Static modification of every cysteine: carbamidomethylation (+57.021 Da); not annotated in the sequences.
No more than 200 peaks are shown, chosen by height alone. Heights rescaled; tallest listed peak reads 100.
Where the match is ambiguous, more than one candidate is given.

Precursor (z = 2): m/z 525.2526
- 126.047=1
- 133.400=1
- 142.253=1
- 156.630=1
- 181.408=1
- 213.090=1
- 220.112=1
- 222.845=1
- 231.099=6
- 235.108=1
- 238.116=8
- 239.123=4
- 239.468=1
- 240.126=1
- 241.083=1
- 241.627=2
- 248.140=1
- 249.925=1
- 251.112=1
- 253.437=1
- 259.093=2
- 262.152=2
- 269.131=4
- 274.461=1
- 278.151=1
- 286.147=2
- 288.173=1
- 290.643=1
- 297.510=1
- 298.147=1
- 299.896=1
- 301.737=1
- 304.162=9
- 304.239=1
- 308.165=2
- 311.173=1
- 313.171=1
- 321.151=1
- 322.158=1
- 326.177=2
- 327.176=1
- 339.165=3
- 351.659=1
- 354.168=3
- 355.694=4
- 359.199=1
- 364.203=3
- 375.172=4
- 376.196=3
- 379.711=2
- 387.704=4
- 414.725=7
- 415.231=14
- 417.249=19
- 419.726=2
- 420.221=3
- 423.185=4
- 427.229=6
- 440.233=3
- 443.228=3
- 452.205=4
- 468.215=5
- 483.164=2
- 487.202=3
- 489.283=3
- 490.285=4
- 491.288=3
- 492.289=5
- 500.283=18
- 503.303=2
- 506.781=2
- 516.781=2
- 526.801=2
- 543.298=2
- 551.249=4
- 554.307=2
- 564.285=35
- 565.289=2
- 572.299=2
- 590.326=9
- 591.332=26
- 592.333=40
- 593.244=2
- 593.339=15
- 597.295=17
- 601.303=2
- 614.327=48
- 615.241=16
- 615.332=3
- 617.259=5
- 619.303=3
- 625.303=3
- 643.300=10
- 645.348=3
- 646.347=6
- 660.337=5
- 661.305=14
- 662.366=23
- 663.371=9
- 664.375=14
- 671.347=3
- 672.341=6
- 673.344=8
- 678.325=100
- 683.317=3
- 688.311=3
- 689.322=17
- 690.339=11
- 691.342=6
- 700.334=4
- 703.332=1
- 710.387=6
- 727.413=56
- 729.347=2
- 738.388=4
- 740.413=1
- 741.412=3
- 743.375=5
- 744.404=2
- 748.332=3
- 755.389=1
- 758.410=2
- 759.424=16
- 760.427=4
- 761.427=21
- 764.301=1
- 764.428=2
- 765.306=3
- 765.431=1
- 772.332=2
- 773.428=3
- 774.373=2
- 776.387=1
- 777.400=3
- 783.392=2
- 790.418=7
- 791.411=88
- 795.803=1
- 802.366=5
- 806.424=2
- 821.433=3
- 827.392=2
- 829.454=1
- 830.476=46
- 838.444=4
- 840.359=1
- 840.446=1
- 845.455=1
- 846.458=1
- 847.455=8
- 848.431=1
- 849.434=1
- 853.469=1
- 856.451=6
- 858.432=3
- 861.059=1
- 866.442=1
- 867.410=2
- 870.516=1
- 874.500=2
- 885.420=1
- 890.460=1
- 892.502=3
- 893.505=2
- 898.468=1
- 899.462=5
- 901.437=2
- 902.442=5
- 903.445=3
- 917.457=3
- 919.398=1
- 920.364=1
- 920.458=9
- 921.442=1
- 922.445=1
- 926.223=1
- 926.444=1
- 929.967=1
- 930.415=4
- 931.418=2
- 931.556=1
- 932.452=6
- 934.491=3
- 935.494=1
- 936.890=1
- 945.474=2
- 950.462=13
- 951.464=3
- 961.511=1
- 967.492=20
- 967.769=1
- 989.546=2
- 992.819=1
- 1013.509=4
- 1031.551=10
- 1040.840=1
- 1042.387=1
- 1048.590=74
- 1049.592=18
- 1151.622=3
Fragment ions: 678.33 = y5 | 791.41 = y6 | 727.41 = y6-CH4SO | 614.33 = y5-CH4SO | 564.29 = y4 | 417.25 = y3 | 500.28 = y4-CH4SO | 615.24 = b5-H2O | 661.31 = y5-NH3 | 920.46 = y7 | 304.16 = y2 | 856.45 = y7-CH4SO | 231.10 = a2 | 468.22 = b4-H2O | 902.44 = y7-H2O | 375.17 = int. LNM[+15.9949] | 387.70 = y6-NH3^2 | 615.33 = y5-CH4SO+i | 903.45 = y7-H2O+i | 354.17 = b3-H2O | 286.15 = y2-H2O | 774.37 = y6-NH3 | 565.29 = y4+i | 259.09 = b2 | 241.08 = b2-H2O
Likeliest peptide: EELNM[+15.9949]IER
Chance of being right: 0.99
Could also be: none found
Elemental formula: C42H72N12O17S
Theoretical neutral mass: 1048.4859 Da
Precursor mass error: +4.5 ppm
Matched intensity: 37%
Bond coverage: 6 of 7
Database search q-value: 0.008
Source protein: DUF4833 domain-containing protein (AM587_10017185, W2GP35)
Organism: Phytophthora nicotianae
Order not shown by the fragments: E7-R8

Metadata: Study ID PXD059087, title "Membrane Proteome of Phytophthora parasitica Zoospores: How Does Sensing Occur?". The material is from Phytophthora nicotianae. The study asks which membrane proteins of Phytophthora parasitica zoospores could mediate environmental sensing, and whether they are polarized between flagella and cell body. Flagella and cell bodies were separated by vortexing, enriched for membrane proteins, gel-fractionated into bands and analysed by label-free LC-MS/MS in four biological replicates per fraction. The sample: material: zoospore flagella membrane fraction; time: zoospore stage; medium: V8 liquid medium, then 2% water agar for 7 days, zoospores released in water; extract: membrane-enriched (Mem-PER), SDS-PAGE gel band in-gel tryptic digest. Enzyme: trypsin. Analysis was carried out on timsTOF Pro.